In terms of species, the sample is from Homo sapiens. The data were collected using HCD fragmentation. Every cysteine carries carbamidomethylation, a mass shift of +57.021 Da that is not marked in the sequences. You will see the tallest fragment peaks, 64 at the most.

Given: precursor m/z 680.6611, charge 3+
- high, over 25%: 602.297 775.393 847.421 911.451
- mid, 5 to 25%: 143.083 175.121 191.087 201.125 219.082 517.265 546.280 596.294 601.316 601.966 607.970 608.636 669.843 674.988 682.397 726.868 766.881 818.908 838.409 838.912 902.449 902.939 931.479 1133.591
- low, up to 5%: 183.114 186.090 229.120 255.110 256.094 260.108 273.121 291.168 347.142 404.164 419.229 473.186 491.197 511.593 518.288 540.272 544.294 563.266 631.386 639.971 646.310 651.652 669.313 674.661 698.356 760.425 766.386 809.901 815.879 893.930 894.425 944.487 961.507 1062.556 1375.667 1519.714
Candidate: SMQGSPGGHNRPGTLMAADR (prob. 0.99)
Modifications: none | Calculated mass: 2038.9425 Da | Intensity explained: 71% | Cleavages seen: 13 of 19 | Neutral mass: 2038.961 Da | Order taken from the database: P12-L15, M16-D19
Assignments:
y1+: 175.12
y5+: 563.27
y9+: 931.48
y10++: 544.29
y11++: 601.32
y12++: 669.84
y13++: 698.36
y14++: 726.87
y15++: 775.39
y16++: 818.91
y17++: 847.42
y18++: 911.45
y18+++: 607.97
y19+++: 651.65
b2+: 219.08
b3+: 347.14
b4+: 404.16
b5+: 491.20
y2-NH3+: 273.12
y15-H2O++: 766.39
y15-NH3++: 766.88
y16-H2O++: 809.90
y17-H2O++: 838.41
y17-NH3++: 838.91
y18-H2O++: 902.45
y18-NH3++: 902.94
b5-H2O+: 473.19
a2+: 191.09
prec-H2O+++: 674.66
prec-NH3+++: 674.99
int AA: 143.08
int QG: 186.09
int MQ: 260.11